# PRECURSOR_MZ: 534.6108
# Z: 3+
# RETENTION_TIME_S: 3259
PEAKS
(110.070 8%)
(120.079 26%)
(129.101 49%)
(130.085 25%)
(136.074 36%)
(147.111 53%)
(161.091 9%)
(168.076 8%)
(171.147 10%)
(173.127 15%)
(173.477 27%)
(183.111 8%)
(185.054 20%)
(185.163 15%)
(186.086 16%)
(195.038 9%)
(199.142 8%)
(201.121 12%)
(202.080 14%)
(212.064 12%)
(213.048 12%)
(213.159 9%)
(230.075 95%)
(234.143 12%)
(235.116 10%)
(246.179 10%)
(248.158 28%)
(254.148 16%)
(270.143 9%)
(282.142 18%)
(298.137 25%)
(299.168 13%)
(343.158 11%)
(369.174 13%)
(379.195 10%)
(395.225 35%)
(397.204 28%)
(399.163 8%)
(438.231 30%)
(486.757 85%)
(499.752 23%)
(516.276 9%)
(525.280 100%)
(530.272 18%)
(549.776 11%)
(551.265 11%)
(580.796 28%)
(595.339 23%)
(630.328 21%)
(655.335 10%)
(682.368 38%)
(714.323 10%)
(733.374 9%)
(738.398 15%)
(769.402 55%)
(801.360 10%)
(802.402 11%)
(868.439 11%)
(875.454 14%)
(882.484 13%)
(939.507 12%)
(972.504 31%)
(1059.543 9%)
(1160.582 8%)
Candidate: DNLVTSPHDITYVK, probability 99%
PTMs: none | Formula: C71H112N18O24 | Error: +0.6 ppm | Explained intensity: 43% | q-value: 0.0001 | Protein: N-acetyl-D-glucosamine kinase (H4Q32_001197, A0ABQ8MJ84) | Protein positions: 172-185 | Observed mass: 1600.811 Da
Fragment annotation:
* 110.070 = immonium H
* 129.101 = y1-18
* 130.085 = y1-17
* 136.074 = immonium Y
* 147.111 = y1
* 202.080 = a2
* 212.064 = b2-18
* 213.048 = b2-17
* 230.075 = b2
* 246.179 = y2
* 343.158 = b3
* 438.231 = y7^2
* 486.757 = y8^2
* 530.272 = y9^2
* 580.796 = y10^2
* 630.328 = y11^2
* 738.398 = y6
* 875.454 = y7
* 972.504 = y8
* 1059.543 = y9
* 1160.582 = y10
Further peaks fit a co-eluting peptide: QGLSSSIFTK (2+), giving b2 186.086, y2 248.158, b3 299.168, y3 395.225, y5 595.339, y6 682.368, y7 769.402, y8 882.484, y9 939.507

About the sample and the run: The biological material was derived from Labeo rohita. Sample conditions: material: intestine tissue; treatment: vehicle (PBS injection); time: 48 hours post infection. Protease for the digest: trypsin. Precursors were fragmented using HCD; instrument: Orbitrap Fusion.